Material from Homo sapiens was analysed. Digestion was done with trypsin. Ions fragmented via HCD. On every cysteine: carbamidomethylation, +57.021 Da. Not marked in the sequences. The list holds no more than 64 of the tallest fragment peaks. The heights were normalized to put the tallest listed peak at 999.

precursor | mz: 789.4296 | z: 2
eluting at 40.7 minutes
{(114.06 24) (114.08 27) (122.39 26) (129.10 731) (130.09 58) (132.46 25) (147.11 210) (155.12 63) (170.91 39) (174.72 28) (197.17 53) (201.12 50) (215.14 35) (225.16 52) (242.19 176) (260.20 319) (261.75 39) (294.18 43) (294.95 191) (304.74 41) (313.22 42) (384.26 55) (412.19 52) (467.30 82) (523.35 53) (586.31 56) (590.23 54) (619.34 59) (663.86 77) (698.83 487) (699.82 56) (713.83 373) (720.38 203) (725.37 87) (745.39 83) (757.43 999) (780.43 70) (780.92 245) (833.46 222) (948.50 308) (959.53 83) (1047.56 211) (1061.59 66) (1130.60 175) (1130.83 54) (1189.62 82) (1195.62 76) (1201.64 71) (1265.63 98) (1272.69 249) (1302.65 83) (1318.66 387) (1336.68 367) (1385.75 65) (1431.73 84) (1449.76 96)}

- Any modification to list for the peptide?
  Yes. On the peptide: oxidation on M5.

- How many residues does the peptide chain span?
  It contains 14 residues.

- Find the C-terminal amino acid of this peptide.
  Lysine (K).

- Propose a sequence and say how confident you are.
  KLAAM(+15.99)VDITTEELK
Assignment confidence: 99%

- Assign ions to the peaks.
  * 757.43 = parent-CH4SO^2+
* 129.10 = y1-H2O
* 1318.66 = b12
* 1336.68 = y12
* 260.20 = y2
* 948.50 = y8
* 780.92 = parent-NH3^2+
* 833.46 = y7
* 1047.56 = y9
* 147.11 = y1
* 720.38 = y6
* 242.19 = b2
* 1130.60 = y10-CH4SO
* 1265.63 = y11
* 1449.76 = y13
* 725.37 = y13^2+
* 1431.73 = b13
* 745.39 = b7
* 959.53 = b9
* 467.30 = b5-CH4SO
* 1189.62 = b11
* 1201.64 = y11-CH4SO
* 780.43 = parent-H2O^2+
* 1385.75 = y13-CH4SO
* 619.34 = y5
* 130.09 = y1-NH3
* 586.31 = b11-H2O^2+
* 384.26 = b4
* 225.16 = b2-NH3
* 313.22 = b3
* 215.14 = int(IT)

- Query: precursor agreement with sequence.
  theoretical_mz=789.4264; error=+4.1 ppm.

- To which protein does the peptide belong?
  Interleukin-1 receptor-associated kinase 4 (IRAK4, Q9NWZ3), residues 214 to 227.